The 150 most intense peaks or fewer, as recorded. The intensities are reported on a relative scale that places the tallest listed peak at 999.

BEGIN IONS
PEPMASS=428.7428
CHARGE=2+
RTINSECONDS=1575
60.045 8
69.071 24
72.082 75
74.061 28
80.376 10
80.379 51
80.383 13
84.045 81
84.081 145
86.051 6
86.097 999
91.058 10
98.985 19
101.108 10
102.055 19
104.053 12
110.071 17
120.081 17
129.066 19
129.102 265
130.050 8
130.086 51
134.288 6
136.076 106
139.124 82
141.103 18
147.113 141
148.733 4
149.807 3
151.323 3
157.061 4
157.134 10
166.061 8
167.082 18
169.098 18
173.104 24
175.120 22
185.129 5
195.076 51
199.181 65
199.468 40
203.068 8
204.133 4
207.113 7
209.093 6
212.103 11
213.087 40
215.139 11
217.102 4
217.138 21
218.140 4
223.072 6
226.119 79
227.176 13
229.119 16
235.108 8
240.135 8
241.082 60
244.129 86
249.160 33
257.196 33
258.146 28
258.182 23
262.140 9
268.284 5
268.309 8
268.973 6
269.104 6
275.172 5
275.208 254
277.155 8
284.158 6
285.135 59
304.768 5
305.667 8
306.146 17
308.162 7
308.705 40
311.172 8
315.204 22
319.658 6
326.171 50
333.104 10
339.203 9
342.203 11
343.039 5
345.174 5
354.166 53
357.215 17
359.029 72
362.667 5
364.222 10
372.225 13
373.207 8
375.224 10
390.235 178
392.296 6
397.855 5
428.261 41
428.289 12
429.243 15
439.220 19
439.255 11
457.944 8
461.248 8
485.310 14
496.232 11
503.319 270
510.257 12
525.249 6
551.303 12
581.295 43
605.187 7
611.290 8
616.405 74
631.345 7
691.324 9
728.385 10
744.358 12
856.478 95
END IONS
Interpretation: [Gln->pyro-Glu]-QEIIDKK (high)
Mods: cyclisation to pyroglutamate on the N-terminus
Matched intensity: 67%
Bonds covered: 5 of 6
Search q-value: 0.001
Protein: Protein RecA (recA, A0A0B7H0C5)
Residues: 295-301
Peak identities: 84.045 is a1; 84.081 is K-NH3 immonium; 86.097 is L/I immonium; 101.108 is K immonium; 102.055 is E immonium; 129.102 is y1-H2O; 130.086 is y1-NH3; 147.113 is y1; 199.181 is int II-CO; 213.087 is a2; 223.072 is b2-H2O; 227.176 is int II; 229.119 is int ID; 241.082 is b2; 244.129 is int DK; 257.196 is y2-H2O; 258.182 is y2-NH3; 275.208 is y2; 308.705 is y5²⁺; 326.171 is a3; 342.203 is int IID; 354.166 is b3; 357.215 is int IDK; 364.222 is y6-H2O²⁺; 372.225 is y3-H2O; 373.207 is y3-NH3; 390.235 is y3; 485.310 is y4-H2O; 503.319 is y4; 616.405 is y5; 856.478 is p

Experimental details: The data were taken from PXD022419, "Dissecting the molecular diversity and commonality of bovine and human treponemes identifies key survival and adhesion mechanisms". Sample details: organism: Treponema phagedenis; material: cell pellet. Digested with trypsin. MS/MS acquired on Q Exactive.